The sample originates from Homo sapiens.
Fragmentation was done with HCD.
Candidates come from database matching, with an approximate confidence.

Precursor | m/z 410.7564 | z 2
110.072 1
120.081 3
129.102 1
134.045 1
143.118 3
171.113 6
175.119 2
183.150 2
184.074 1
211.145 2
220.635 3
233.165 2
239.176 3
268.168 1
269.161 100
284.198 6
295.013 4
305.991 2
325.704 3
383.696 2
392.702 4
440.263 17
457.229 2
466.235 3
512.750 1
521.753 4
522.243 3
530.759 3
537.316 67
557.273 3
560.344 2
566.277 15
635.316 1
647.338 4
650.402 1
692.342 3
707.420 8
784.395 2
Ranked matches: {"IGIPPAPR": 0.99}
Elemental formula: C38H65N11O9 | Calculated monoisotopic mass: 819.4967 Da | Precursor error: +1.9 ppm | Intensity explained: 76% | Protein: Stress-70 protein, mitochondrial (HSPA9, P38646) | Position in protein: 506-513 | Species: Homo sapiens | Precursor neutral mass: 819.498 Da | Order taken from the database: P5-P7
Ions assigned:
143.118,a2
171.113,b2
175.119,y1
183.150,int. IP-CO
211.145,int. IP
220.635,y4^2+
268.168,int. GIP
269.161,y5^2+
284.198,b3
325.704,y6^2+
440.263,y4
537.316,y5
650.402,y6
707.420,y7